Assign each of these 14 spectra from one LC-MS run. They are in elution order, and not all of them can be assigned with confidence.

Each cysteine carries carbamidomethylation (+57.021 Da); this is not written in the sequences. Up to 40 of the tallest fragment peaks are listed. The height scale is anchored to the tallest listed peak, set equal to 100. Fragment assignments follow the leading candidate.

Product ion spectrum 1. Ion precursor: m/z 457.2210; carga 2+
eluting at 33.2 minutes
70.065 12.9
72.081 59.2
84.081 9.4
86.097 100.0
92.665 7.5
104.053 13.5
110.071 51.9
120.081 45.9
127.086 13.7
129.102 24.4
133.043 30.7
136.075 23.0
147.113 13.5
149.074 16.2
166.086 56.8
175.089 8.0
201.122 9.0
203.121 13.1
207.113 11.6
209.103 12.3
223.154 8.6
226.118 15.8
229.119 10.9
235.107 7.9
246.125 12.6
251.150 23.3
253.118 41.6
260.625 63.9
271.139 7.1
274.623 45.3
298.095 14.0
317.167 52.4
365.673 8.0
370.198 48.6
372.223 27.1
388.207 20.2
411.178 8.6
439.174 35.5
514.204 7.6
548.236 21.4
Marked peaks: 86.10 = L/I immonium, 110.07 = H immonium, 120.08 = F immonium, 133.04 = C(cam) immonium, 166.09 = y1, 201.12 = int IS, 223.15 = a2, 235.11 = y2-H2O, 251.15 = b2, 253.12 = y2, 274.62 = b4 2+, 298.10 = int HC, 365.67 = b6-H2O 2+, 370.20 = b3-H2O, 388.21 = b3, 411.18 = int LHC, 548.24 = b4
Putative peptide: HLHCISF (good, 95%)
Monoisotopic mass: 912.4276 Da; Precursor neutral mass: 912.427 Da

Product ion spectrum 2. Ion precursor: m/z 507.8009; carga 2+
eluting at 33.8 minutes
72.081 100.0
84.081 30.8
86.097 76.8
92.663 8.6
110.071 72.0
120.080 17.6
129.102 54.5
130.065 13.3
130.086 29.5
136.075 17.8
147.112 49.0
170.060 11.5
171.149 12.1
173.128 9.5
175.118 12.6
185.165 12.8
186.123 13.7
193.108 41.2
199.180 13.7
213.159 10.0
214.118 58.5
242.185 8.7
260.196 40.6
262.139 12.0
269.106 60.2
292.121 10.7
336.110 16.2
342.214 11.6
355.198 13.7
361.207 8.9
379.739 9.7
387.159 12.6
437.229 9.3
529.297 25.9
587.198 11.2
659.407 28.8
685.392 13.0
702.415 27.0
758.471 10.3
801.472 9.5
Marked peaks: 72.08 = V immonium, 84.08 = K-NH3 immonium, 86.10 = L/I immonium, 129.10 = y1-H2O, 130.09 = y1-NH3, 147.11 = y1, 186.12 = a3, 214.12 = b3, 262.14 = y2, 342.21 = int GIK[Carbamyl], 361.21 = y3, 685.39 = y6-NH3, 702.42 = y6, 801.47 = y7
Putative peptide: GGVVGIK[Carbamyl]VDK (good, 85%); else none of these (speculative, 15%)
Monoisotopic mass: 1013.5869 Da; Precursor neutral mass: 1013.587 Da

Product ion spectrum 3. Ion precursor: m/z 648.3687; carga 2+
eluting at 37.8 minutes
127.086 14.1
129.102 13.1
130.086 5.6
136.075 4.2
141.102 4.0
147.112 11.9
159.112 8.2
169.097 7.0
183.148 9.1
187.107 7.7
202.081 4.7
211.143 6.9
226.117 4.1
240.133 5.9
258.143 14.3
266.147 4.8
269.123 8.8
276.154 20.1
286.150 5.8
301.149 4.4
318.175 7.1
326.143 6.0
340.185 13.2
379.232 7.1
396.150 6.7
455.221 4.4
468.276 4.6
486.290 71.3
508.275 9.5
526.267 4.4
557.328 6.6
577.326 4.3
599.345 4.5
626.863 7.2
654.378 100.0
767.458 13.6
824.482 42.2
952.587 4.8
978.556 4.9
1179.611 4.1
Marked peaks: 129.10 = y1-H2O, 130.09 = y1-NH3, 147.11 = y1, 159.11 = a2, 169.10 = b2-H2O, 183.15 = int LP-CO, 187.11 = b2, 202.08 = int SN, 211.14 = int LP, 258.14 = y2-H2O, 266.15 = int PAP, 276.15 = y2, 286.15 = int NK[Carbamyl], 301.15 = b3, 340.19 = int PIE, 379.23 = int LPAP, 455.22 = b4-NH3, 468.28 = y4-H2O, 486.29 = y4, 508.28 = int PAPIE, 557.33 = y5, 654.38 = y6, 767.46 = y7, 824.48 = y8, 978.56 = y9-NH3
Putative peptide: VSNK[Carbamyl]GLPAPIEK (good, 85%); else none of these (speculative, 15%)
Monoisotopic mass: 1294.7245 Da; Precursor neutral mass: 1294.723 Da

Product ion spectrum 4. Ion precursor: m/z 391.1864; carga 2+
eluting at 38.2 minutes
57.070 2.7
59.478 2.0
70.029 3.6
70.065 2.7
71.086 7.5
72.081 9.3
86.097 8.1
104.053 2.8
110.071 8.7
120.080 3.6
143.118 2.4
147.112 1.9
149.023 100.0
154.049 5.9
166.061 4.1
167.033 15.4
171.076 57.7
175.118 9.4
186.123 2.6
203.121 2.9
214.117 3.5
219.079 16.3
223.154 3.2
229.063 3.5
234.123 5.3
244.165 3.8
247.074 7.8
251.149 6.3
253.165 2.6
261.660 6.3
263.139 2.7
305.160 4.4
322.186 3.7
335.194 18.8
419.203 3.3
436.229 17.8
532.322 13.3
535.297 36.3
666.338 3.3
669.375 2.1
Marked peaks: 70.07 = P immonium, 104.05 = M immonium, 110.07 = H immonium, 147.11 = y1, 219.08 = a2, 229.06 = b2-H2O, 244.17 = y2, 247.07 = b2, 535.30 = y5, 666.34 = y6
Putative peptide: DMGPHPK (good, 90%)
Monoisotopic mass: 780.3589 Da; Precursor neutral mass: 780.358 Da

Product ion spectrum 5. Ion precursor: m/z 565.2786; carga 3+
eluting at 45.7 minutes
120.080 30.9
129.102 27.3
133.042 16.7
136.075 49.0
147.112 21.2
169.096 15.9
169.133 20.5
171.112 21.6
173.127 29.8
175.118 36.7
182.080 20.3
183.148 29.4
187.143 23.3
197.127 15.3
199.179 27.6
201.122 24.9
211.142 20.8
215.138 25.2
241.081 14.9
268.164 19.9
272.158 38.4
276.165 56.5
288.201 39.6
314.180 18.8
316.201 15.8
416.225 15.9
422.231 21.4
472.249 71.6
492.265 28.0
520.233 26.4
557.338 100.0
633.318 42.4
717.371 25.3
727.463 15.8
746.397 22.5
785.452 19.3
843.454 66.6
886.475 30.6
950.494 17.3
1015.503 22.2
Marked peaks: 133.04 = C(cam) immonium, 136.08 = Y immonium, 175.12 = y1, 288.20 = y2, 314.18 = b3, 557.34 = y5, 717.37 = y6
Putative peptide: AK[Carbamyl]AYLEEECPATLR (speculative, 25%); else [Carbamyl]-AKAYLEEECPATLR (speculative, 15%); else none of these (tentative, 60%)
Precursor neutral mass: 1692.814 Da

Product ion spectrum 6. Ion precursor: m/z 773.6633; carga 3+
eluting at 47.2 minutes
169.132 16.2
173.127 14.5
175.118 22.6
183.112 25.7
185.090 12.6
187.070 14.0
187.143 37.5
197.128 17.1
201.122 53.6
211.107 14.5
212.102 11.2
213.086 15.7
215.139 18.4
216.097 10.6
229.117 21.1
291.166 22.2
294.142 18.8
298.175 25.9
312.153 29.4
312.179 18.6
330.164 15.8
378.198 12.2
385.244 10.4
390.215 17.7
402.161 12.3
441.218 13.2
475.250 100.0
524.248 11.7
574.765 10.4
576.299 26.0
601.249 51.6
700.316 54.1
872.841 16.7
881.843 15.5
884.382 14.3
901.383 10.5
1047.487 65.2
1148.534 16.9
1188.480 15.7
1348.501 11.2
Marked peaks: 175.12 = y1, 201.12 = a2, 211.11 = b2-H2O, 229.12 = b2, 312.15 = b3-H2O, 312.18 = y2, 330.16 = b3, 441.22 = y3, 601.25 = y4, 700.32 = y5, 872.84 = y14-H2O 2+, 881.84 = y14 2+, 884.38 = y6-H2O, 1188.48 = y9, 1348.50 = y10
Putative peptide: EVTINPDTTCGNDW[Oxidation]VCEHR (fair, 70%); else none of these (speculative, 30%)
Precursor neutral mass: 2317.968 Da

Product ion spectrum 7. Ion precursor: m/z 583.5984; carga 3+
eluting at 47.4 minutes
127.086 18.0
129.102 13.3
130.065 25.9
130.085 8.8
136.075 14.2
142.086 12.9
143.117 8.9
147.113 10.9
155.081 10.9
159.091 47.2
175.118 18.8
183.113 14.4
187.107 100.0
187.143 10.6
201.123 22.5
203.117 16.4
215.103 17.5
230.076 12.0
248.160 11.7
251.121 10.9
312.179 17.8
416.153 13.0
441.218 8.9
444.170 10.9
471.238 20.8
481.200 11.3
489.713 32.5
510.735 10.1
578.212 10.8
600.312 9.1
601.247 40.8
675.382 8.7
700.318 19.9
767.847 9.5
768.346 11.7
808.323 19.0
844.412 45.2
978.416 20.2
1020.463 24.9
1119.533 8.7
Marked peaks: no assignments
Putative peptide: unassigned
Precursor neutral mass: 1747.773 Da

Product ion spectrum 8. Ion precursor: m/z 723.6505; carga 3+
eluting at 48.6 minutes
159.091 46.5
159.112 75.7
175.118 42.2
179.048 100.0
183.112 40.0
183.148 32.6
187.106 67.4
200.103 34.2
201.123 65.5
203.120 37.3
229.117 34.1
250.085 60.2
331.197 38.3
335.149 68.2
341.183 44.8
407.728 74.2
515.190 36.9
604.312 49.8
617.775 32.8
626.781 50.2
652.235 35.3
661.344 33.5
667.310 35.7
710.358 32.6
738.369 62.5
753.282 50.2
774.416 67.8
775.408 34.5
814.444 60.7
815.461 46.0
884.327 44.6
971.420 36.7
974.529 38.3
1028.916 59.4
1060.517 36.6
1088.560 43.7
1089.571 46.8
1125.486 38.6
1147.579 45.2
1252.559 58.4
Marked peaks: 175.12 = y1, 201.12 = a2, 229.12 = b2, 335.15 = y2, 652.24 = y5, 667.31 = b6-NH3, 753.28 = y6, 884.33 = y7
Putative peptide: IDQGNRPLFEDMTDSDCR (good, 90%)
Monoisotopic mass: 2167.9263 Da; Precursor neutral mass: 2167.930 Da

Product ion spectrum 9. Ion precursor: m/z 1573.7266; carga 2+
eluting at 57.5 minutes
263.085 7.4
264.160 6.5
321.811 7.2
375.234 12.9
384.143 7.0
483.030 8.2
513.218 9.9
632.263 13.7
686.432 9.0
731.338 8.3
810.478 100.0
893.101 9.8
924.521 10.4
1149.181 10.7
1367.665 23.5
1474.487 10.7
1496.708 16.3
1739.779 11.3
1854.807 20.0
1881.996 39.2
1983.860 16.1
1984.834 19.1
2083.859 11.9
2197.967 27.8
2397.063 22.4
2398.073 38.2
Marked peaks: 375.23 = y3, 632.26 = b7-H2O, 731.34 = b8-H2O, 810.48 = y7, 924.52 = y8, 1367.67 = y12, 1496.71 = y13, 1739.78 = y15, 1854.81 = y16, 1983.86 = y17
Putative peptide: SAMSTATVTVNVEDQDEGPECNPPIQTVR picked at isotope +1 (fair, 70%); else SAMSTATVTVN[Deamidated]VEDQDEGPECNPPIQTVR (speculative, 15%)
Precursor neutral mass: 3145.439 Da (M+1 peak)

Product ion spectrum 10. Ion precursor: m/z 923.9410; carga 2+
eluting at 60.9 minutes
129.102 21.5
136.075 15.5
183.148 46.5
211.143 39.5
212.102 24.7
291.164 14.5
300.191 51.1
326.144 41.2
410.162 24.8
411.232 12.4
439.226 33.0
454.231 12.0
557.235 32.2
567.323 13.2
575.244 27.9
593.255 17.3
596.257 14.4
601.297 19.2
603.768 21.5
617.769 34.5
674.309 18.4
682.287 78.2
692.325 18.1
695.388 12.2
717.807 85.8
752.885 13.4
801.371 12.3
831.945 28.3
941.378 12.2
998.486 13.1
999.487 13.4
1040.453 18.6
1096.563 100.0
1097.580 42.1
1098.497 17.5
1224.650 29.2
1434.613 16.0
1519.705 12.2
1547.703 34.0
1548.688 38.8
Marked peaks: 300.19 = y3, 617.77 = b11 2+, 682.29 = b12 2+, 717.81 = b13 2+, 941.38 = b8, 1040.45 = b9, 1434.61 = b13, 1519.71 = a14, 1547.70 = b14
Putative peptide: KGETFSCMVGHEALPLA (good, 85%); else none of these (speculative, 15%)
Monoisotopic mass: 1845.8753 Da; Precursor neutral mass: 1845.867 Da

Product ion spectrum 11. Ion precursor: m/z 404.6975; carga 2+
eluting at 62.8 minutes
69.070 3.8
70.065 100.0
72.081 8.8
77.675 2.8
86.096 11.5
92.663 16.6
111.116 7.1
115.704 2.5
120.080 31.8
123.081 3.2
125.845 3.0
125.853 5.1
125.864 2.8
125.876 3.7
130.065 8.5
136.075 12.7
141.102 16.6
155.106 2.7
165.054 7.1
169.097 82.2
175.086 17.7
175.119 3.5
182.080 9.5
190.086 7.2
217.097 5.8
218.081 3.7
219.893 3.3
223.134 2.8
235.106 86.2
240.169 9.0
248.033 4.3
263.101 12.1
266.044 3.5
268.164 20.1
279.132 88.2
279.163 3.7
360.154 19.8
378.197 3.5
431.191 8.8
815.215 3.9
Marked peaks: 70.07 = P immonium, 72.08 = V immonium, 120.08 = F immonium, 136.08 = Y immonium, 141.10 = int PA-CO, 169.10 = int PA, 182.08 = y1, 235.11 = a2, 263.10 = b2, 268.16 = int PAV, 279.13 = y2, 360.15 = b3, 378.20 = y3, 431.19 = b4
Putative peptide: DFPAVPY (good, 95%)
Monoisotopic mass: 807.3803 Da; Precursor neutral mass: 807.380 Da

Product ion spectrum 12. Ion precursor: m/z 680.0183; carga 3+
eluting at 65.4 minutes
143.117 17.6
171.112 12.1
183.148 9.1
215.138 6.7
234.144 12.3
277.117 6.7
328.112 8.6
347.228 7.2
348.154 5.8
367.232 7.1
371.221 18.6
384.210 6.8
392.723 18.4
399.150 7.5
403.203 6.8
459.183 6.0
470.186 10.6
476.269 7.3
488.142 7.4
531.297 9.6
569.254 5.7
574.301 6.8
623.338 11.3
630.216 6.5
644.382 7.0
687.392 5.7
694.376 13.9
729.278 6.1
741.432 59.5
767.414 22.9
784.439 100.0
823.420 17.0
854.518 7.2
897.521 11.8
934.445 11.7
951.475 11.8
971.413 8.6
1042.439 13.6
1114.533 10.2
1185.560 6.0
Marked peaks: 215.14 = a2, 328.11 = int PDD, 384.21 = y6-NH3 2+, 392.72 = y6 2+, 399.15 = int PDDA, 403.20 = y3, 470.19 = int PDDAA, 488.14 = int CPDD, 569.25 = int PDDAAV, 574.30 = y4, 687.39 = y5, 767.41 = y6-NH3, 784.44 = y6, 897.52 = y7, 971.41 = b9, 1042.44 = b10
Putative peptide: ELGICPDDAAVIPIK[Carbamyl]NNR (tentative, 40%); else none of these (tentative, 60%)
Precursor neutral mass: 2037.033 Da

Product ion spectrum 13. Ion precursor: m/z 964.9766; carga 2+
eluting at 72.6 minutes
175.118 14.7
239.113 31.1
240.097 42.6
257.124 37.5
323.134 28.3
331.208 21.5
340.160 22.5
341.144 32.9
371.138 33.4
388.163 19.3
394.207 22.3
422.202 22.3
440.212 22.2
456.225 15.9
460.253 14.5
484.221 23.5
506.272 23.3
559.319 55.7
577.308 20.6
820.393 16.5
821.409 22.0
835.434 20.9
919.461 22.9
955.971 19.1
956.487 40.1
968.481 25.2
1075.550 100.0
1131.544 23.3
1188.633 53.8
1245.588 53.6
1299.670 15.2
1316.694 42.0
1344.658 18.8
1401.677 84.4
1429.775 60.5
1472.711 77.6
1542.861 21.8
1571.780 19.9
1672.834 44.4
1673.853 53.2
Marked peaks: no assignments
Putative peptide: no peptide assigned
Precursor neutral mass: 1927.939 Da

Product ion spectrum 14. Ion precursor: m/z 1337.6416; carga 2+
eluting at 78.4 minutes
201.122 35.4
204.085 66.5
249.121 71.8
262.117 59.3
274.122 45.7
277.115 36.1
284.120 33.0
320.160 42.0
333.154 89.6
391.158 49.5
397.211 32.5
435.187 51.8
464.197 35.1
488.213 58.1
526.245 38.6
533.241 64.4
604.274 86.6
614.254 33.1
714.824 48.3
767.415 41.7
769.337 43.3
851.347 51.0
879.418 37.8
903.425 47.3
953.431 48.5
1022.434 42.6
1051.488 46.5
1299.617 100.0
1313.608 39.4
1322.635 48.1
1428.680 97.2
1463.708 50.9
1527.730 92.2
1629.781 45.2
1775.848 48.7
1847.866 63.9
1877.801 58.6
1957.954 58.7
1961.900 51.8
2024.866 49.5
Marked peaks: 249.12 = a2, 277.12 = b2, 320.16 = int TFA, 391.16 = b3, 435.19 = int TFAD, 526.25 = int PEAVE, 533.24 = b5, 604.27 = b6, 714.82 = b14 2+, 879.42 = b17-H2O 2+, 903.43 = b9, 1299.62 = b13, 1428.68 = b14, 1527.73 = b15, 1775.85 = b17, 1961.90 = b19
Putative peptide: FENAAAGNKPEAVEVTFADFDGVLY (good, 90%)
Monoisotopic mass: 2673.2599 Da; Precursor neutral mass: 2673.269 Da

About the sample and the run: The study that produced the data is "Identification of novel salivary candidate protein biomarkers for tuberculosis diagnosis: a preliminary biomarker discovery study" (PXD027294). Biological source: Homo sapiens. Conditions of this sample: material: saliva. Protease: trypsin. Fragment spectra were generated by HCD and measured on Q Exactive.